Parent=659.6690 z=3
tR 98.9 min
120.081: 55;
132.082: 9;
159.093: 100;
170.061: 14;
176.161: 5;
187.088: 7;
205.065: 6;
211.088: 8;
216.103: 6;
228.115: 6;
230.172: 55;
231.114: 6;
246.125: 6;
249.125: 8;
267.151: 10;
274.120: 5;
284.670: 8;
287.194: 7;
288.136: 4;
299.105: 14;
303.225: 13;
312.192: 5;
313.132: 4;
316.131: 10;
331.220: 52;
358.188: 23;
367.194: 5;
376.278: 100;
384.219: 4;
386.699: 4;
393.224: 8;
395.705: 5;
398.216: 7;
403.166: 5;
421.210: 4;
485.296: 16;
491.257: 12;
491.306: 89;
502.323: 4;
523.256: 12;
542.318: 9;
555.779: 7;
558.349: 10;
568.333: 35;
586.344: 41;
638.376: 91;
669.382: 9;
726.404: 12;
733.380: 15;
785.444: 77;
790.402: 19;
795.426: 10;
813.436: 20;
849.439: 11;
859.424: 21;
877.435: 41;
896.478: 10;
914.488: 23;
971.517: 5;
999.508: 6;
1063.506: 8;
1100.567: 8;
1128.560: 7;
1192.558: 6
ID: (+229.16)-TPGTM(+15.99)GSWEFFDK(+229.16) - high
Molecular formula: C85[13C]8H135N17[15N]2O26S
Monoisotopic mass: 1975.9755 Da
Error: +4.9 ppm
Matched intensity: 81%
Cleavages seen: 11 of 12
Neutral mass: 1975.985 Da
Fragment matches:
ion	m/z
immonium F	120.081
immonium W	159.093
internal-M(+15.99)G	205.065
whole tag	230.172
internal-SW-CO	246.125
internal-SW	274.120
internal-WE-CO	288.136
a1	303.225
internal-WE	316.131
b1	331.220
y1	376.278
y4-H2O^2	384.219
y4^2	393.224
internal-SWE	403.166
b3	485.296
y2	491.306
a4	558.349
b4-H2O	568.333
b4	586.344
y3	638.376
b5-CH4SO	669.382
b6-CH4SO	726.404
b5	733.380
y4	785.444
b6	790.402
b7-CH4SO	813.436
a7	849.439
b7-H2O	859.424
b7	877.435
y5-H2O	896.478
y5	914.488
b8	1063.506
y6	1100.567
b9-CH4SO	1128.560
b9	1192.558

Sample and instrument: Sampled organism(s): Desulfitobacterium hafniense DCB-2. Experimental condition: strain: DCB-2; material: cells; extract: OFF-Gel peptide fraction; fraction: 02. Protease used: trypsin. The instrument in this experiment was Orbitrap Fusion Lumos; ions were fragmented by HCD.